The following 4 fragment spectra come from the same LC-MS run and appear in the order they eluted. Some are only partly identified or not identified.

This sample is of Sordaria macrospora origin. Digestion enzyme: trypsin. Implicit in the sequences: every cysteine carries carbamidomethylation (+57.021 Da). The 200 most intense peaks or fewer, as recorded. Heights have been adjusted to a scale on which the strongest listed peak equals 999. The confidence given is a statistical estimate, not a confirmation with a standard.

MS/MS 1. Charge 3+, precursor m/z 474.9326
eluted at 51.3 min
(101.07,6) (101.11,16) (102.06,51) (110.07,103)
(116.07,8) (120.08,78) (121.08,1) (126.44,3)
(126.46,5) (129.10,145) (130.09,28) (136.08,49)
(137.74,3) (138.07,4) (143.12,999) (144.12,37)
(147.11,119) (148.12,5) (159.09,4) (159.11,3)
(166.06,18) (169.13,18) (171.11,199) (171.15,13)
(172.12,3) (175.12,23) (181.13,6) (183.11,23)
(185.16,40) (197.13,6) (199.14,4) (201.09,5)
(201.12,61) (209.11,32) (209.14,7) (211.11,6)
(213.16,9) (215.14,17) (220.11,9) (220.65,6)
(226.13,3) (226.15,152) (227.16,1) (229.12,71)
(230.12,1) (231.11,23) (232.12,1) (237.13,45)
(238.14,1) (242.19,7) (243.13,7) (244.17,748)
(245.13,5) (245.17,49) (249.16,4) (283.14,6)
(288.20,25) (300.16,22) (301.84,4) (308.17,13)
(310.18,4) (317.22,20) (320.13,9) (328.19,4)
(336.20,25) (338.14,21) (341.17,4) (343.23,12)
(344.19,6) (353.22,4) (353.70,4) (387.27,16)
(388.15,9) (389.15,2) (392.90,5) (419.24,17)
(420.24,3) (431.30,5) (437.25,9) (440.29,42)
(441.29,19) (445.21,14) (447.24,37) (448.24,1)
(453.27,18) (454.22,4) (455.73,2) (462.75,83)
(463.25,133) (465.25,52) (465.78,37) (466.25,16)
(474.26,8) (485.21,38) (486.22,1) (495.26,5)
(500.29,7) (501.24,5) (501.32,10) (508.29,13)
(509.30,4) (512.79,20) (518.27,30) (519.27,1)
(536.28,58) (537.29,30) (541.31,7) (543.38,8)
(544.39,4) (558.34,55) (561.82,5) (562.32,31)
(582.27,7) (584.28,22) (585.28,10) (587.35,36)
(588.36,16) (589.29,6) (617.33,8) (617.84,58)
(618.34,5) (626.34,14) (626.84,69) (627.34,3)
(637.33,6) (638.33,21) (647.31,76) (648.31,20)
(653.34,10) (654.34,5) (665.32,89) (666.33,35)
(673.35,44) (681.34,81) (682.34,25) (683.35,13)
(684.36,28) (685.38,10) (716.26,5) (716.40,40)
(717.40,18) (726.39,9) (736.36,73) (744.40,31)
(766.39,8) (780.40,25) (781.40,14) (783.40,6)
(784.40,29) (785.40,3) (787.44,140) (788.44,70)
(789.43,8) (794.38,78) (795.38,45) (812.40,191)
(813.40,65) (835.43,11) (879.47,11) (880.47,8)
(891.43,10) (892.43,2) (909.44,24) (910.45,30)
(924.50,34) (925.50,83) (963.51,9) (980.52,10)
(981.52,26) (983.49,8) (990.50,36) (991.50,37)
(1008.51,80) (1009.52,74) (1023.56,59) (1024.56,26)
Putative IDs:
  GLEVVHAEFPVPK via the M+1 peak	very high
PTMs: none | Backbone bonds with an ion: 11 of 12 | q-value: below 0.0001 | From protein: FAM86A protein (SMACR_06912, A0A8S8ZYG3)
Fragment matches: 143.12: a2, 244.17: y2, 171.11: b2, 226.15: y2-H2O, 129.10: y1-H2O, 787.44: y7, 463.25: y8++ iso1, 147.11: y1, 110.07: imm. H, 925.50: y8 iso1, 462.75: y8++, 120.08: imm. F, 229.12: int EV, 788.44: y7 iso1, 626.84: y11++ iso1, 201.12: int EV-CO, 1023.56: y9, 617.84: y11-NH3++, 465.25: int EVVH, 102.06: imm. E, 245.17: y2 iso1, 237.13: int VH, 440.29: y4, 716.40: y6, 485.21: int HAEF, 144.12: a2 iso1, 587.35: y5, 924.50: y8, 209.11: int HA, 562.32: y10++ iso1, 130.09: y1-NH3, 1024.56: y9 iso1, 336.20: int VVH, 300.16: b3, 338.14: int HAE, 441.29: y4 iso1, 717.40: y6 iso1, 169.13: int PV-CO, 215.14: int LE-CO, 588.36: y5 iso1, 101.11: imm. K, 466.25: int EVVH iso1, 626.34: y11++, 445.21: int AEFP, 308.17: int VHA, 171.15: int VV-CO, 343.23: y3, 835.43: b8, 320.13: int HAE-H2O, 617.33: b6-H2O, 243.13: int LE, 209.14: int VH-CO, 197.13: int PV, 211.11: int EV-H2O, 220.65: y4++, 148.12: y1 iso1, 561.82: y10++, 201.09: int AE, 618.34: y11-NH3++ iso1, 328.19: int EVV, 353.70: b7++, 310.18: int EVV-H2O, 199.14: int VV, 172.12: b2 iso1, 627.34: y11++ iso2, 227.16: y2-H2O iso1, 486.22: int HAEF iso1, 121.08: imm. F iso1, 238.14: int VH iso1, 230.12: int EV iso1

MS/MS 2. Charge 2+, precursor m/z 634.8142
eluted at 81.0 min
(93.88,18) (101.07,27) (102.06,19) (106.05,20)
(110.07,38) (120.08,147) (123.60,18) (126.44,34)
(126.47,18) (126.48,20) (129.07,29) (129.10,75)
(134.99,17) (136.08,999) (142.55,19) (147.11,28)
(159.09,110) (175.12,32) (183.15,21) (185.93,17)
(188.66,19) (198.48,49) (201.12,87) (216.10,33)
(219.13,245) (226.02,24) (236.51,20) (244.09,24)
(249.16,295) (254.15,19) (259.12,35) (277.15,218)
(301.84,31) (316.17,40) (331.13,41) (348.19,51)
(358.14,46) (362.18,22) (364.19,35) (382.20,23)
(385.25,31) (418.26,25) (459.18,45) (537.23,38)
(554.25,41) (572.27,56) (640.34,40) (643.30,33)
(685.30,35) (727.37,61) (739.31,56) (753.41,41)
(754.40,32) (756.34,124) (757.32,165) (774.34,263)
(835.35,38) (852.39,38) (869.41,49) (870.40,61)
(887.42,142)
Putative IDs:
  TNDQLMAIYLS	very high
PTMs: none | Mass error: +1.6 ppm | Backbone bonds with an ion: 8 of 10 | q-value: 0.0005 | From protein: MPN domain-containing protein (SMACR_02307, A0A8S9A0N4) | Cleavage: one end was not made by the enzyme
Fragment matches: 136.08: imm. Y, 249.16: int IY-CO, 774.34: b7, 219.13: y2, 277.15: int IY, 757.32: b7-NH3, 887.42: b8, 756.34: b7-H2O, 201.12: y2-H2O, 870.40: b8-NH3, 572.27: b5, 348.19: int AIY, 869.41: b8-H2O, 358.14: int NDQ, 459.18: b4, 331.13: b3, 554.25: b5-H2O, 316.17: int LMA, 364.19: y3-H2O, 685.30: b6-H2O, 216.10: b2, 101.07: imm. Q, 244.09: int DQ, 382.20: y3, 106.05: y1

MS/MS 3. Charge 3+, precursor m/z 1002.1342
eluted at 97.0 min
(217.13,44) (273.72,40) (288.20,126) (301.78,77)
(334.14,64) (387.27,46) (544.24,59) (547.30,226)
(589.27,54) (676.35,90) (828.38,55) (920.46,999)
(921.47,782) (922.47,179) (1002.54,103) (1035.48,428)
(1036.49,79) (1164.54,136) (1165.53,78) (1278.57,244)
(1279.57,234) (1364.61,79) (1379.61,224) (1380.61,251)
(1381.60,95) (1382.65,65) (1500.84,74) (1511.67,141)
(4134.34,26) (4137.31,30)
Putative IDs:
  STYPSM[+15.9949]LDNAVAGGLMTNEDPFECVIR via the M+1 peak	moderate
  STYPSMLDNAVAGGLM[+15.9949]TNEDPFECVIR via the M+1 peak	very low
Localization is not certain.
From protein: Nudix hydrolase domain-containing protein (SMACR_03804, A0A8S9A3X7)
Fragment matches (first sequence): 920.46: y7, 921.47: y7 iso1, 1035.48: y8, 1380.61: b14, 1278.57: y10, 1279.57: y10 iso1, 547.30: y4, 1379.61: y11, 922.47: y7 iso2, 1164.54: y9, 288.20: y2, 1381.60: b14 iso1, 676.35: y5, 1036.49: y8 iso1, 334.14: b3-H2O, 387.27: y3

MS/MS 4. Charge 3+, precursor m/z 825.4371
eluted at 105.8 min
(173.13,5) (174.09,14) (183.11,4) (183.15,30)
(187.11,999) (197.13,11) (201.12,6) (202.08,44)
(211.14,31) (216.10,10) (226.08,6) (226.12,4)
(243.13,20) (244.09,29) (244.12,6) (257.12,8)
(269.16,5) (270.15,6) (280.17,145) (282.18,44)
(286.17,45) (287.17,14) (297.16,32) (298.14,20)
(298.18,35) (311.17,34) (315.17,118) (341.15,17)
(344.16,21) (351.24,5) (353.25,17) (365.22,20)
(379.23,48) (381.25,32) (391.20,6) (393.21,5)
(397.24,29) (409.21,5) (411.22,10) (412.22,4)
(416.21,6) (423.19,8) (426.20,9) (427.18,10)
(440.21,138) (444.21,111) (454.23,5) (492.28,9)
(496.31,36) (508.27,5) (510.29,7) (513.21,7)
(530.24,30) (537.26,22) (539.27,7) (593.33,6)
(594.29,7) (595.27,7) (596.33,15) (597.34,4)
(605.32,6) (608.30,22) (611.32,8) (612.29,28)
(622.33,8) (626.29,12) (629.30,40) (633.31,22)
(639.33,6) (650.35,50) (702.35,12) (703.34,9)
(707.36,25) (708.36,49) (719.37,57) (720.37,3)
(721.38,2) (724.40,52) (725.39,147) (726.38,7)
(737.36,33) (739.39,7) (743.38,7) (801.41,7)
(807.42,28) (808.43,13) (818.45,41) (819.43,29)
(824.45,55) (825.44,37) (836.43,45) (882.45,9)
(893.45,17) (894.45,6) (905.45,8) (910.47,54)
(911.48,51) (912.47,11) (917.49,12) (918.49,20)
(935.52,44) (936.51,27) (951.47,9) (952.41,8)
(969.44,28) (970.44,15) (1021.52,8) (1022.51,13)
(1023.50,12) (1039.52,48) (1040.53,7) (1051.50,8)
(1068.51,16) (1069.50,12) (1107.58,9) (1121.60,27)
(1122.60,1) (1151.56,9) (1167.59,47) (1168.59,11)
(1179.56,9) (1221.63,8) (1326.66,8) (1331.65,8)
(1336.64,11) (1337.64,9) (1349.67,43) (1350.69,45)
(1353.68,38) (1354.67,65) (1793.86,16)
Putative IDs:
  NSLEPAIVSGAQWPVNEPLSVVPA	high
PTMs: none | Mass error: +1.7 ppm | Backbone bonds with an ion: 10 of 23 | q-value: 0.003 | From protein: Luciferase-like domain-containing protein (SMACR_08553, A0A8S9A1G6) | Cleavage: one end was not made by the enzyme
Fragment matches: 187.11: y2, 725.39: b7, 280.17: int PLS-H2O, 440.21: int PVNE, 315.17: b3, 444.21: b4, 650.35: int PVNEPL, 708.36: b7-NH3, 1039.52: b11, 1167.59: b12, 286.17: y3, 282.18: int PAI, 202.08: b2, 1353.68: b13, 825.44: parent+++, 496.31: int PLSVV, 298.18: int PLS, 311.17: int PVN, 297.16: b3-H2O, 381.25: int PAIV, 211.14: int PL, 183.15: int PL-CO, 397.24: int PLSV, 819.43: parent-H2O+++, 244.09: int NE, 612.29: b6, 807.42: b8-NH3, 1121.60: y11, 707.36: b7-H2O, 537.26: int PVNEP, 344.16: int SGAQ, 298.14: b3-NH3, 243.13: int LE, 341.15: int NEP, 174.09: a2, 287.17: a3, 1022.51: b11-NH3, 1336.64: b13-NH3, 1168.59: b12 iso1, 197.13: int PV, 216.10: int SGA, 427.18: b4-NH3, 411.22: int LEPA, 426.20: b4-H2O, 951.47: b10-NH3, 257.12: int GAQ, 1021.52: b11-H2O, 594.29: b6-H2O, 726.38: b7 iso1, 595.27: b6-NH3, 1040.53: b11 iso1, 416.21: a4, 201.12: int SL, 226.08: int NE-H2O, 454.23: int NEPL, 173.13: int SL-CO, 183.11: int SL-H2O, 412.22: int LEPA iso1, 1122.60: y11 iso1